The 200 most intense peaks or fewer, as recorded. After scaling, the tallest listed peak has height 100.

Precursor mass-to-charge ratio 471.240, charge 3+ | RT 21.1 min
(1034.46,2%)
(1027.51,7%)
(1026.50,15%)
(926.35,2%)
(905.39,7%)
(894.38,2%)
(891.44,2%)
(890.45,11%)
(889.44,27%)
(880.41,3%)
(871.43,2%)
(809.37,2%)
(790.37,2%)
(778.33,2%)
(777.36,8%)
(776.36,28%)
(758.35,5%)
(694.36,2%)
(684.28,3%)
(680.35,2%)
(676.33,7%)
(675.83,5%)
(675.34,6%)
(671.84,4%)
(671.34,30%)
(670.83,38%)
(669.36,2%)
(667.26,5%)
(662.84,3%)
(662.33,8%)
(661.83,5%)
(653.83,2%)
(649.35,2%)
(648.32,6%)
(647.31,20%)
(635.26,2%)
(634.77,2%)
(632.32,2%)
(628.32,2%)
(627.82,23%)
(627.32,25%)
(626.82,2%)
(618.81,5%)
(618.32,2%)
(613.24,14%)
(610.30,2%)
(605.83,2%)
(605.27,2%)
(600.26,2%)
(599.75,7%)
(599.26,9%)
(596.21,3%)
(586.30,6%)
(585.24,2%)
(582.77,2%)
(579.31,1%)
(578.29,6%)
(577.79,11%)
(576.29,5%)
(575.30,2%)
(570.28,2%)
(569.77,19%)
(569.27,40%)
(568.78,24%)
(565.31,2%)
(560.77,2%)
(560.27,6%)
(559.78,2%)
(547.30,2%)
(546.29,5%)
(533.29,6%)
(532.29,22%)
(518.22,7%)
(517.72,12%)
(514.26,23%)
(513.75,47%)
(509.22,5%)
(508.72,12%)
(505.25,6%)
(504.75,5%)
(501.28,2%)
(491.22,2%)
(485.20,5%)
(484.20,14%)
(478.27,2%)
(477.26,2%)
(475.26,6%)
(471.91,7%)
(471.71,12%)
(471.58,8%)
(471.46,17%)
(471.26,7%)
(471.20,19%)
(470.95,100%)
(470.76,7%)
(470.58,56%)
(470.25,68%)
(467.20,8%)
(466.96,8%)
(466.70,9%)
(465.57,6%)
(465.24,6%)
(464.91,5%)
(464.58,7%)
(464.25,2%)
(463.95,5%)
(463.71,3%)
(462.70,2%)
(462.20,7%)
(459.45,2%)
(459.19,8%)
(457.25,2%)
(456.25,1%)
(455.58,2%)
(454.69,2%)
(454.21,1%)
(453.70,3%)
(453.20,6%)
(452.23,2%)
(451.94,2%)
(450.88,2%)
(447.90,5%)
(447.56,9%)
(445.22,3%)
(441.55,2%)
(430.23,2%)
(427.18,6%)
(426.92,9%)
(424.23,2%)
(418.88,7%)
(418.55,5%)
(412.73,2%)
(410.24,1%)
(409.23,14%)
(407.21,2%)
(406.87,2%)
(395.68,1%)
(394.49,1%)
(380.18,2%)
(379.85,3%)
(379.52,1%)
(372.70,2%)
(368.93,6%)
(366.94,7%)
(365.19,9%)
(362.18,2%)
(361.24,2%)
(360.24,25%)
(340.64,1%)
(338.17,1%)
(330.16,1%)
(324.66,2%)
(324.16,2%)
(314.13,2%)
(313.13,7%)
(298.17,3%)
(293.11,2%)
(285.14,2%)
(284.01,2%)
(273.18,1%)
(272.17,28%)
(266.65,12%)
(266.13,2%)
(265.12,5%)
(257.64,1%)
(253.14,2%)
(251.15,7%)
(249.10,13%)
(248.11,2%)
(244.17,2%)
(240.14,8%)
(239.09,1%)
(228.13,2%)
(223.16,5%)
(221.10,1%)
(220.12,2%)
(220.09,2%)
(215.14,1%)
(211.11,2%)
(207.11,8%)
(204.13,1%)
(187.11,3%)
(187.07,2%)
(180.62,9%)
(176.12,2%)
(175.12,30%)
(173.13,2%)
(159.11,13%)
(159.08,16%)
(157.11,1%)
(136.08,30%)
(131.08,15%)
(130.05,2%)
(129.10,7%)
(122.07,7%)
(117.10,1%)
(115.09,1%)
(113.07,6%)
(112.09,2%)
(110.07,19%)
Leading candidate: ASVQHLEDGDGKR
Match confidence: 0.99
Theoretical neutral mass: 1410.6852 Da
Explained intensity: 46%
Bond coverage: 11 of 12
Protein: tRNA-splicing endonuclease subunit Sen54 (TSEN54, Q7Z6J9)
Organism: Homo sapiens
Residues the ladder does not order: G11-K12
Peaks accounted for: y1 175.12; y3 360.24; y3^2 180.62; y4 475.26; y5 532.29; y5^2 266.65; y6 647.31; y6^2 324.16; y7 776.36; y8 889.44; y8^2 445.22; y9 1026.50; y9^2 513.75; y10^2 577.79; y11^2 627.32; y11^3 418.55; y12^2 670.83; y12^3 447.56; b2 159.08; b8 880.41; y1-H2O 157.11; y4-H2O 457.25; y5-H2O^2 257.64; y7-H2O 758.35; y8-H2O 871.43; y9-H2O^2 504.75; y10-H2O^2 568.78; y10-NH3^2 569.27; y11-H2O^2 618.32; y12-H2O^2 661.83; y12-NH3^2 662.33; b3-H2O 240.14; b5-H2O 505.25; b10-H2O 1034.46; b12-H2O^2 610.30; a2 131.08; SV-CO internal 159.11; SV internal 187.11; HL-CO internal 223.16; VQ internal 228.13; HL internal 251.15; QH internal 266.13; VQH internal 365.19; SVQH internal 452.23; Imm-H 110.07; Imm-R-NH3 112.09; y1 isotope 176.12; y3 isotope 361.24; y11^3 isotope 418.88; y12^3 isotope 447.90; y9^2 isotope 514.26; y5 isotope 533.29; y10-NH3^2 isotope 569.77; y10^2 isotope 578.29; y11^2 isotope 627.82; y11^2 2nd isotope 628.32; y6 isotope 648.32; y12-NH3^2 isotope 662.84; y12^2 isotope 671.34; y12^2 2nd isotope 671.84; y7 isotope 777.36; y8 isotope 890.45; y9 isotope 1027.51

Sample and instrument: The sample was obtained from Homo sapiens. Acquired with HCD fragmentation.